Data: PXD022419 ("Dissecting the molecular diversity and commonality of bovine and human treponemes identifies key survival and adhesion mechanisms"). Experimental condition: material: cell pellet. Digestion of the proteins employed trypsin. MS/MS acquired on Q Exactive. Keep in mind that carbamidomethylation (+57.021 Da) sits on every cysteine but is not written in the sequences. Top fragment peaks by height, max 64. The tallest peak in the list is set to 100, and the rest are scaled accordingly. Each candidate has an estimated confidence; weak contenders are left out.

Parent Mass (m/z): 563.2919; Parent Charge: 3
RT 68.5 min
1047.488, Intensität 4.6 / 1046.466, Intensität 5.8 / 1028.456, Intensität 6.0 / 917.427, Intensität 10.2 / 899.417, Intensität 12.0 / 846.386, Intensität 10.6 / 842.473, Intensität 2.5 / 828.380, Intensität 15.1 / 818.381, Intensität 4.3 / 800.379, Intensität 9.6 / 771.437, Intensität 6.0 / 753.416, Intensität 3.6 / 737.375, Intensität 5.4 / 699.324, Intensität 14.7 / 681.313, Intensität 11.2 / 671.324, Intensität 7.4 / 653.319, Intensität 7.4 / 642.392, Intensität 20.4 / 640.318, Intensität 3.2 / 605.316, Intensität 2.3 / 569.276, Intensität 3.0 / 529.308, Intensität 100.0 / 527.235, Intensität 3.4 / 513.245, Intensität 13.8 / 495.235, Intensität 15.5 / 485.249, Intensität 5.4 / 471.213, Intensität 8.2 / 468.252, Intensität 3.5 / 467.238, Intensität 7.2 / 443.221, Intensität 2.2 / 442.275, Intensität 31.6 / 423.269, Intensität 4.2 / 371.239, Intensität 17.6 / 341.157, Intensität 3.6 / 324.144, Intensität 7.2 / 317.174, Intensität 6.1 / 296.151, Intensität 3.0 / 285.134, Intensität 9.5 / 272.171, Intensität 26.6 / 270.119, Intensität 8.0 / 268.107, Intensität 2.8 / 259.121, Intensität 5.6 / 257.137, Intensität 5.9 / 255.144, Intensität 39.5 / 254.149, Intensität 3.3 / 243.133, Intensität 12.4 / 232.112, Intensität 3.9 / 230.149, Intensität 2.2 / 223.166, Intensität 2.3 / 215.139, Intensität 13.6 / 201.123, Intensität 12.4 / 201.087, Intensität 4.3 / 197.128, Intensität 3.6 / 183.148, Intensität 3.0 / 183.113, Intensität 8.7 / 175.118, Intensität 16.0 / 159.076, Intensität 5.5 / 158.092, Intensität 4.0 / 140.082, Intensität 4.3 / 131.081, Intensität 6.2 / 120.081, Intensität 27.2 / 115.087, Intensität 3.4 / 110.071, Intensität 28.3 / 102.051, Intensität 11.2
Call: EVFHWFAEISAVPR [high]
Molecular formula: C81H114N20O20
Precursor error: +1.2 ppm
Intensity explained: 81%
Bonds covered: 10 of 13
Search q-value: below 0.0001
Protein: Cytosol non-specific dipeptidase (HMPREF9195_00954, A0AA87TF44)
Location: 10-23
Residues whose order the peaks leave open: E1-H4
Annotated peaks: 529.308 = y5, 255.144 = y2-NH3, 442.275 = y4, 110.071 = imm H, 120.081 = imm F, 272.171 = y2, 642.392 = y6, 371.239 = y3, 175.118 = y1, 495.235 = b4-H2O, 828.380 = b6-H2O, 699.324 = b5, 513.245 = b4, 215.139 = int. EI-CO, 201.123 = a2, 243.133 = int. EI, 899.417 = b7-H2O, 681.313 = b5-H2O, 846.386 = b6, 917.427 = b7, 285.134 = int. FH, 471.213 = int. FHW, 671.324 = a5, 324.144 = int. HW, 131.081 = int. SA-CO, 1028.456 = b8-H2O, 771.437 = y7, 257.137 = int. FH-CO, 1046.466 = b8, 159.076 = int. SA, 485.249 = a4, 201.087 = int. AE, 158.092 = y1-NH3, 197.128 = int. VP, 341.157 = b5-H2O^2+, 296.151 = int. HW-CO, 842.473 = y8